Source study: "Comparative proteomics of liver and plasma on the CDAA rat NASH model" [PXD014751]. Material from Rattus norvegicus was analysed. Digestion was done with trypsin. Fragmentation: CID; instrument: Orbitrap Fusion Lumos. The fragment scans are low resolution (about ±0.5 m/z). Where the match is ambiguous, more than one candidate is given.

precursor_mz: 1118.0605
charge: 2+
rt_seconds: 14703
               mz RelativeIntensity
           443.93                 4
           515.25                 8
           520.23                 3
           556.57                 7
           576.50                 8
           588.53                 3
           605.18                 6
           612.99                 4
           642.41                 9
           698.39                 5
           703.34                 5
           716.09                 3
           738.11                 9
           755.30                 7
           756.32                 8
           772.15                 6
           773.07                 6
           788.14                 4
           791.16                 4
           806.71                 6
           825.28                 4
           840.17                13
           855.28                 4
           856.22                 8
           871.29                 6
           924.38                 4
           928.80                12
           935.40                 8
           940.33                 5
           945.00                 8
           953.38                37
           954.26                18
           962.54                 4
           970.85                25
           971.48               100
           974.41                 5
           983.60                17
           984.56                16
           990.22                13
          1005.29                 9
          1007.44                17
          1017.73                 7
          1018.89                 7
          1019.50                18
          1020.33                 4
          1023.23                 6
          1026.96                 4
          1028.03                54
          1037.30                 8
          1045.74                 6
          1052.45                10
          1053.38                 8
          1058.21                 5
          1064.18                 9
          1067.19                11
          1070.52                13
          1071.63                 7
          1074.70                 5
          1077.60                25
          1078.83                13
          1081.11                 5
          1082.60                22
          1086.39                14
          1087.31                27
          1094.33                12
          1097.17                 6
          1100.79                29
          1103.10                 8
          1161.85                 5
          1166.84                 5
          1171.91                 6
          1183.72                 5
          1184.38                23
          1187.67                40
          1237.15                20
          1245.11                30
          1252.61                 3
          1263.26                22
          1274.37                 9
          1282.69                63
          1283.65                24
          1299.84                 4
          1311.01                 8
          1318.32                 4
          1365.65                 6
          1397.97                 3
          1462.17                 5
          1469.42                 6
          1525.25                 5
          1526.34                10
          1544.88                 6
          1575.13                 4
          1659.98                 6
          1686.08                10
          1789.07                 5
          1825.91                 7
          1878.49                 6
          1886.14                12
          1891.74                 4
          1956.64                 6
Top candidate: [TMT6plex]-DLPSIDLSLVNEDDNAIY (moderate, 75%); alternatively something else (very low, 25%)
Fragment assignments: 642.41 [b4] | 755.30 [b5] | 935.40 [y8-H2O] | 953.38 [y8] | 954.26 [y8 isotope] | 983.60 [b7] | 1052.45 [y9] | 1053.38 [y9 isotope] | 1070.52 [b8] | 1071.63 [b8 isotope] | 1183.72 [b9] | 1252.61 [y11] | 1282.69 [b10] | 1283.65 [b10 isotope] | 1365.65 [y12]